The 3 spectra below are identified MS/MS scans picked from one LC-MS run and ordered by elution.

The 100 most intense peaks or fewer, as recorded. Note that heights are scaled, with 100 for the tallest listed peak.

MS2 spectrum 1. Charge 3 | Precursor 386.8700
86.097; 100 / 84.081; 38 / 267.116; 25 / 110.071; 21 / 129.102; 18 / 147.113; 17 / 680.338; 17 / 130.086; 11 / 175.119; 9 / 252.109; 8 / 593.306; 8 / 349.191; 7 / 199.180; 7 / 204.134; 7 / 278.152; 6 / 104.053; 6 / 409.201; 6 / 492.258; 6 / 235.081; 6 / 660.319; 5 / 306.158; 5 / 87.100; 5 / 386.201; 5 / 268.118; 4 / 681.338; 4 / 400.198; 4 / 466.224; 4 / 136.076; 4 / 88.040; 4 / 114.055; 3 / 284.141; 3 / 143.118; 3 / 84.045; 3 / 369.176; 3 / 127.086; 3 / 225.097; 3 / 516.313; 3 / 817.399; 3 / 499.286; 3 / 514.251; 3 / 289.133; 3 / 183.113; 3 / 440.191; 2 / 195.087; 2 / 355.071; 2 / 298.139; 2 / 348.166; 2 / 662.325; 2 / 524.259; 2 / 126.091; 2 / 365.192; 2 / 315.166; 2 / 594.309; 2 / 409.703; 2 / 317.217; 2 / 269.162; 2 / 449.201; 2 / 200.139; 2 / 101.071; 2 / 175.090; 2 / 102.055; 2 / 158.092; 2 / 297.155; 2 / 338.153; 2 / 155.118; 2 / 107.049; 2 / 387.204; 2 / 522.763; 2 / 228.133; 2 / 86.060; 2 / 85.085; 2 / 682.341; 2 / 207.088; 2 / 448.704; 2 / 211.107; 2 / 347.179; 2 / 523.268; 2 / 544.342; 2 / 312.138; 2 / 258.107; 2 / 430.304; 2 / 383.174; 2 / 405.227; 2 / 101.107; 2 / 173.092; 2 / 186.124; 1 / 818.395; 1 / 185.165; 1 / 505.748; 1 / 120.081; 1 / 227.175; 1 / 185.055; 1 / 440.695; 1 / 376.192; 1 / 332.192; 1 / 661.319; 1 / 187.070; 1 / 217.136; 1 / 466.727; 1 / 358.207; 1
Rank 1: ILN[Deamidated]HSTSVMR - 85%; ILNHSTSVMR selected as M+1 - 10%
Either deamidation, or the instrument picked a heavier isotope.
Modified residues: deamidation on N3
Error: +1.6 ppm
Protein match: Leucine-rich repeat and calponin homology domain-containing protein 2 (LRCH2, Q5VUJ6)
Protein positions: 489-498
Species: Homo sapiens
Measured neutral mass: 1157.588 Da
Matched peaks (first sequence):
  86.097 immonium L/I
  87.100 immonium L/I iso1
  104.053 immonium M
  110.071 immonium H
  158.092 y1-NH3
  175.119 y1
  199.180 a2
  207.088 internal HS-H2O
  225.097 internal HS
  227.175 b2
  289.133 y2-NH3
  297.155 y5++
  306.158 y2
  369.176 b7-NH3++
  400.198 y7-H2O++
  405.227 y3
  409.201 y7++
  409.703 y7++ iso1
  492.258 y4
  514.251 y9-H2O++
  593.306 y5
  594.309 y5 iso1
  662.325 y6-H2O
  680.338 y6
  681.338 y6 iso1
  682.341 y6 iso2
  817.399 y7

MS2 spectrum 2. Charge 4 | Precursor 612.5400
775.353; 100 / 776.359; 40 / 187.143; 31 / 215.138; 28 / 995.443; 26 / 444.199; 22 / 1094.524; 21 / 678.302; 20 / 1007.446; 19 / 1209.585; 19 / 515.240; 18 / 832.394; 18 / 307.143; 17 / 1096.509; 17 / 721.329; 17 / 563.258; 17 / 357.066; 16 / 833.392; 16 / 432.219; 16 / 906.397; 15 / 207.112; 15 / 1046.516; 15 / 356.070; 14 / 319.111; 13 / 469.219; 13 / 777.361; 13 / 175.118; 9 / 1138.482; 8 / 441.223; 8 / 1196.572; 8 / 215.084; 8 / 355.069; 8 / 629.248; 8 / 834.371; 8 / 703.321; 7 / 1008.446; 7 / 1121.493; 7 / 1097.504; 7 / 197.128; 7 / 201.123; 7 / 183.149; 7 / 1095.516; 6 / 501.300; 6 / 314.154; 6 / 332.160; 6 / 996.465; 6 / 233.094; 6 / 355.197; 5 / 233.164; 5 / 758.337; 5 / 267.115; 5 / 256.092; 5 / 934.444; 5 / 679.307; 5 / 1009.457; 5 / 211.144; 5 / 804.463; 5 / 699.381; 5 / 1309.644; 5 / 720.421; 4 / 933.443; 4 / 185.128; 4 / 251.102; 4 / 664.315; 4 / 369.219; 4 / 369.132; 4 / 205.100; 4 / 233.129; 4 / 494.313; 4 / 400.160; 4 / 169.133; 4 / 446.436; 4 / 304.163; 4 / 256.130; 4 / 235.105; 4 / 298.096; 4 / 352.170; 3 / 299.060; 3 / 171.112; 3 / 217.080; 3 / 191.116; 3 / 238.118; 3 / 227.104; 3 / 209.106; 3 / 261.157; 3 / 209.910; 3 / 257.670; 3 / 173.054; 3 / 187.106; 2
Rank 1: LTFLNRGEDYVMTMPYAHC[Carbamidomethyl]K selected as M+1 - 90%
Modified residues: carbamidomethylation on C19
Protein match: Oxysterol-binding protein-related protein 8 (OSBPL8, Q9BZF1)
Protein positions: 557-576
Species: Homo sapiens
Measured neutral mass: 2446.131 Da (M+1 peak)
Matched peaks:
  187.143 a2
  197.128 b2-H2O
  205.100 internal MT-CO
  207.112 internal YA-CO
  215.084 internal MT-H2O
  215.138 b2
  233.094 internal MT
  233.164 internal FL-CO
  235.105 internal YA
  261.157 internal FL
  298.096 internal HC[Carbamidomethyl]
  307.143 y2
  314.154 internal VMT-H2O
  332.160 internal VMT
  369.132 internal AHC[Carbamidomethyl]
  444.199 y3
  469.219 internal PYAH
  515.240 y4
  629.248 internal PYAHC[Carbamidomethyl]
  678.302 y5
  679.307 y5 iso1
  775.353 y6
  776.359 y6 iso1
  777.361 y6 iso2
  906.397 y7
  1007.446 y8
  1008.446 y8 iso1
  1009.457 y8 iso2
  1046.516 b9
  1138.482 y9
  1209.585 b10

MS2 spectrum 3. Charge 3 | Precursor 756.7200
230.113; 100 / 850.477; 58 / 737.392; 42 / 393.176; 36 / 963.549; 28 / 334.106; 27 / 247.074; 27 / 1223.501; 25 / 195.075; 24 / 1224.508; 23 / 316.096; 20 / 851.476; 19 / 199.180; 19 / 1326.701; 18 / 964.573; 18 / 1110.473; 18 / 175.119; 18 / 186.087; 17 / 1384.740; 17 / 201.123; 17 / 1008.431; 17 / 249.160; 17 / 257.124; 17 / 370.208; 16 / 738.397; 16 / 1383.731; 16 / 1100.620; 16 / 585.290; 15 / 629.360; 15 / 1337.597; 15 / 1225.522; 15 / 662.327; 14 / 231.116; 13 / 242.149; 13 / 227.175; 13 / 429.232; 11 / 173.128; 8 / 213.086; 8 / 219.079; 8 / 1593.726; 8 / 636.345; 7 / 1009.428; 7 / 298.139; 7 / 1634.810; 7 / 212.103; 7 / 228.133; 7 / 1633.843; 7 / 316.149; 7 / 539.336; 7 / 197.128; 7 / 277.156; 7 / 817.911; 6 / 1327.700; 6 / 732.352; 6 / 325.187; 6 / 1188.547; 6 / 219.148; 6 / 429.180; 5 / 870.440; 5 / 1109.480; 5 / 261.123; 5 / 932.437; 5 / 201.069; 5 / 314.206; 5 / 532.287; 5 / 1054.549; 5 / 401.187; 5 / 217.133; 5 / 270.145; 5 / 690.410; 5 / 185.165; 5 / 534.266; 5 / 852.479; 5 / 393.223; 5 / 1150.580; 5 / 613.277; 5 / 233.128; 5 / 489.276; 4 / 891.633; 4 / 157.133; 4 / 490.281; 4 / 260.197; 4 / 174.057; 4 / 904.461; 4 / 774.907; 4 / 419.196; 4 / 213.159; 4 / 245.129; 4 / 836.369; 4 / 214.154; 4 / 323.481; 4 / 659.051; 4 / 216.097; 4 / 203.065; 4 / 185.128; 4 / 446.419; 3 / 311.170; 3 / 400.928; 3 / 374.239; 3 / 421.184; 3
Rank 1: TQYLQSYGPEHLLTFSNLR selected as M+1 - 90%
Modified residues: none
Protein match: Vacuolar protein sorting-associated protein 33B (VPS33B, Q9H267)
Protein positions: 420-438
Species: Homo sapiens
Measured neutral mass: 2267.138 Da (M+1 peak)
Matched peaks:
  175.119 y1
  212.103 b2-H2O
  213.086 b2-NH3
  230.113 b2
  231.116 b2 iso1
  393.176 b3
  421.184 internal GPEH
  489.276 y4
  636.345 y5
  737.392 y6
  738.397 y6 iso1
  850.477 y7
  851.476 y7 iso1
  852.479 y7 iso2
  1100.620 y9
  1383.731 y12
  1384.740 y12 iso1
  1633.843 y14

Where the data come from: Source organism: Homo sapiens. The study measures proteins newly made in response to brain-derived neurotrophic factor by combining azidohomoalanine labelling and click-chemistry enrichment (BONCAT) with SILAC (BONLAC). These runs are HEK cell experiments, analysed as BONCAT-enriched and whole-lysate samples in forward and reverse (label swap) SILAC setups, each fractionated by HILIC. The proteins were cleaved with trypsin. The peptide ions were fragmented by HCD.